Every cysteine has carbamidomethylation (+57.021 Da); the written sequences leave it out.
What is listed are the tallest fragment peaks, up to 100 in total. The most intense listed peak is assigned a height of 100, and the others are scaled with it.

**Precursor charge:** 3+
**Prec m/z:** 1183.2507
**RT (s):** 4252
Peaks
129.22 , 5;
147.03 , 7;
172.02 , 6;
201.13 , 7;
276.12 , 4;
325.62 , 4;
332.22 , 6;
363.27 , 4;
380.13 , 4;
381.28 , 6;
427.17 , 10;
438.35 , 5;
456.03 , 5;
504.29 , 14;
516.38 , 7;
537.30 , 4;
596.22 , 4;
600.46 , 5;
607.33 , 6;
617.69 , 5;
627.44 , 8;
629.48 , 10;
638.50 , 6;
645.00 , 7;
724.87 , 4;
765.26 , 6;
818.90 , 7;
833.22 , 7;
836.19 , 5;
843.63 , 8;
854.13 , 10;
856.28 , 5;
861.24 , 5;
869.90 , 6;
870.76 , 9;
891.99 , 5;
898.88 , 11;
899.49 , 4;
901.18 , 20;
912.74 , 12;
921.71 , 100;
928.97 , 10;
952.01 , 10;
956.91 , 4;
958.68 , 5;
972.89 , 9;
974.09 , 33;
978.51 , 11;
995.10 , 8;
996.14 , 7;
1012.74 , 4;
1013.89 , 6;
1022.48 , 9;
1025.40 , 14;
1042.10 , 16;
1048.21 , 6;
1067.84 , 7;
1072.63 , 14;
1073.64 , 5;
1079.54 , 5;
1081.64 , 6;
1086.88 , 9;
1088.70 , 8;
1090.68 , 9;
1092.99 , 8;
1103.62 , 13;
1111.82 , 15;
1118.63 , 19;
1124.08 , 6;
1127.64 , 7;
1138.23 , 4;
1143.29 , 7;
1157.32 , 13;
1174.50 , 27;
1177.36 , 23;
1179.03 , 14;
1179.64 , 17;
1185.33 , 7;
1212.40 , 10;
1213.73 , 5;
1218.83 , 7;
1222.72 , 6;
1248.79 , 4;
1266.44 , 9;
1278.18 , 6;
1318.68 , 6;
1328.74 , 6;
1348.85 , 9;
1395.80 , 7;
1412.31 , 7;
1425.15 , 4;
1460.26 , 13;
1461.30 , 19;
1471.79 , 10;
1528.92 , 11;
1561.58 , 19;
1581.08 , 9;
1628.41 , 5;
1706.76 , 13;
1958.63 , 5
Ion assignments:
147.03 y1
276.12 y2
427.17 b4
504.29 y4
629.48 b6
854.13 y16^2
898.88 y24^3
912.74 b16-H2O^2
921.71 b16^2
974.09 y26^3
1042.10 b19^2
1081.64 b20-H2O^2
1090.68 b20^2
1111.82 y20-H2O^2
1177.36 p-H2O^3
1213.73 b22-H2O^2
1218.83 y22^2
1222.72 b22^2
1278.18 b23-H2O^2
1328.74 b24-H2O^2
1460.26 y26^2
1561.58 y28^2
1706.76 y16
First choice: EIALSDPKEEPVRVYDPSGPYTETDAAIDLEK, probability 90%
PTMs: none
Elemental formula: C156H243N37O57
Precursor error: +1.4 ppm
Backbone bonds with an ion: 11 of 31
Organism: Methylorubrum extorquens
Observed mass: 3546.730 Da
Residues whose order the peaks leave open: E1-L4, S5-D6, P7-K8, P11-D16, P17-G19, Y21-T22, E23-I28, D29-L30

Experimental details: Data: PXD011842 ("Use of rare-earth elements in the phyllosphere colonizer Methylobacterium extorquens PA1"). Organism(s): Methylorubrum extorquens PA1. Proteolysis: trypsin. The measurements used Orbitrap Fusion as the mass spectrometer and HCD for fragmentation. Expect fragment mass errors of up to 0.5 m/z.